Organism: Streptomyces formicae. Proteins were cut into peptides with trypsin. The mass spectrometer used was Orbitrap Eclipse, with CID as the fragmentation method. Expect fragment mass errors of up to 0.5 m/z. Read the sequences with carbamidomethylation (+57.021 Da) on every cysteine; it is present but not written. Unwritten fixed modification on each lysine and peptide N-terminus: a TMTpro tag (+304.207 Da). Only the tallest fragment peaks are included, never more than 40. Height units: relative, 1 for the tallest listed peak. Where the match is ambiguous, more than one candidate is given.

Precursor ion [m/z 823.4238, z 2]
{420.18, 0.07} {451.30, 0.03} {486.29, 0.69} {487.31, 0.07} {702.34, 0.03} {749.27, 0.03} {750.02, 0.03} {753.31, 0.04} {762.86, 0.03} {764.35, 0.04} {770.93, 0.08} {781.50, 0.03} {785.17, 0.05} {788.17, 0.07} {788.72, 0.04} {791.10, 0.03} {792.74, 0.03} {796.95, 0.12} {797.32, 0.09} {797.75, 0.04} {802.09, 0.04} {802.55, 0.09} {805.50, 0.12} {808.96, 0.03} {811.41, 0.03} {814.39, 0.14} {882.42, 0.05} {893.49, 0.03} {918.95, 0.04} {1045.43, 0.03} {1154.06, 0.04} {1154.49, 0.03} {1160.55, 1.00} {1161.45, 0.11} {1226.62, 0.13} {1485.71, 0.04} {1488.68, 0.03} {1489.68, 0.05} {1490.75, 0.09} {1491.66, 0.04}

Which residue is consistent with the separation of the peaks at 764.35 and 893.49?
The residue mass of glutamate (E) is 129.04, which matches the gap of 129.14.

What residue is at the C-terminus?
R = arginine.

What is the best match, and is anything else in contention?
DGLYEYDPLTR
Assignment confidence: firm
Close rivals: none

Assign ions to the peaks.
* 420.18 = b1
* 486.29 = y4
* 487.31 = y4 13C
* 753.31 = b4
* 764.35 = y6
* 814.39 = precursor-H2O++
* 882.42 = b5
* 893.49 = y7
* 1045.43 = b6
* 1160.55 = b7
* 1161.45 = b7 13C
* 1226.62 = y10

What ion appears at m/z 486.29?
That's y4 at m/z 486.29, in other words the last 4 residues (PLTR), charge 1+.

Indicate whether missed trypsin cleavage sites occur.
None.

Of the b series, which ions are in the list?
b1, b4, b5, b6 and b7.

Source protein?
MoxR-like ATPase (KY5_6891, A0A291QJK7), residues 122 to 132.